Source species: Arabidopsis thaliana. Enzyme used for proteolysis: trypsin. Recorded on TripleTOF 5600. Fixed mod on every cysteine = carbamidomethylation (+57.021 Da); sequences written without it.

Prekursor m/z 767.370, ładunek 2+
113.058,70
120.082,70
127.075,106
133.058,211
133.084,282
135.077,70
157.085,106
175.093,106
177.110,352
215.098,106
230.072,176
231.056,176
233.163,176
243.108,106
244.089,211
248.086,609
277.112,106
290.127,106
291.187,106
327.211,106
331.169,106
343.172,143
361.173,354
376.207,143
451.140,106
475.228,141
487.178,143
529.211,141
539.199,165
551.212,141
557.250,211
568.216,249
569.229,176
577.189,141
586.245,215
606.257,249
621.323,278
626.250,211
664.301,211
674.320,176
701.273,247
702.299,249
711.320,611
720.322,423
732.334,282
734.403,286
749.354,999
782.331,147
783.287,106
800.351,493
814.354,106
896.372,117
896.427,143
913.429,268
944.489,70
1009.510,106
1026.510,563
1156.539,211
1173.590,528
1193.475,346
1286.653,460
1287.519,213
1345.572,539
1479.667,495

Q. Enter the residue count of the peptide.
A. Length: 13 residues.

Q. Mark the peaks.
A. 120.082 -> Imm-F, 248.086 -> y2+, 361.173 -> y3+, 487.178 -> NEQD internal, 569.229 -> b5-NH3+, 586.245 -> b5+, 621.323 -> y5+, 701.273 -> b6+, 734.403 -> y6+, 782.331 -> b7-H2O+, 800.351 -> b7+, 913.429 -> b8+, 1026.510 -> b9+, 1156.539 -> b10-NH3+, 1173.590 -> b10+, 1286.653 -> b11+

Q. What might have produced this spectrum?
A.
1) DVNEQDVLLFIDN, probability 90%

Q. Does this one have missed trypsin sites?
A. Missed sites: 0.

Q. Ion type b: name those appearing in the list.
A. b5, b6, b7, b8, b9, b10 and b11.